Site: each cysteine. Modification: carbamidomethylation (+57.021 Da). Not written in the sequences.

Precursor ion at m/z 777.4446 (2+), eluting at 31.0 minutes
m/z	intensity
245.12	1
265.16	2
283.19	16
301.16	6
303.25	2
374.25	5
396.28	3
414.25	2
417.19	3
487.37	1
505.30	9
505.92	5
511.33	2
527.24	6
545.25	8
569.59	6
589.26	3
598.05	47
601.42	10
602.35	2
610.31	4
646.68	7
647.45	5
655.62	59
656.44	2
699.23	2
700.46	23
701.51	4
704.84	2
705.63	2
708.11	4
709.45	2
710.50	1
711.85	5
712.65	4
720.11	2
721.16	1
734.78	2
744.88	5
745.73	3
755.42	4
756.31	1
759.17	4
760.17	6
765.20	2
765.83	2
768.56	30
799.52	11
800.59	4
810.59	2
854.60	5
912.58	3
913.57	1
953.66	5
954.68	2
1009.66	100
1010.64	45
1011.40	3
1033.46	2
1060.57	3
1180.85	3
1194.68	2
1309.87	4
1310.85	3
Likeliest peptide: MLN[Deamidated]GKPLVVNIAQR 0.99
Theoretical neutral mass: 1552.8759 Da | Error: -0.8 ppm | Explained intensity: 78% | Bonds covered: 11 of 13 | From protein: Polyadenylate-binding protein (Tb09.211.0930, Q38E63) | Organism: Trypanosoma brucei | Precursor neutral mass: 1552.875 Da | Residues the ladder does not order: M1-L2, Q13-R14
What each peak is:
303.25 y2
374.25 y3
417.19 b4
487.37 y4
505.30 y9++
527.24 b5-H2O
545.25 b5
569.59 y10++
598.05 y11++
601.42 y5
602.35 y5 13C
655.62 y12++
700.46 y6
701.51 y6 13C
755.42 b7
756.31 b7 13C
768.56 parent-H2O++
799.52 y7
800.59 y7 13C
854.60 b8
912.58 y8
913.57 y8 13C
953.66 b9
954.68 b9 13C
1009.66 y9
1010.64 y9 13C
1180.85 b11
1194.68 y11
1309.87 y12
1310.85 y12 13C

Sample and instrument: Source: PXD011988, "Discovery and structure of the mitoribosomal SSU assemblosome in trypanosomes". Sample: Trypanosoma brucei brucei TREU927. Sample conditions: strain: TREU927; material: affinity-purified mitoribosomal small subunit assembly intermediate. The digesting enzyme was trypsin. Instrument for these spectra: LTQ Orbitrap Elite. Fragment masses are of low resolution, good to about 0.5 m/z.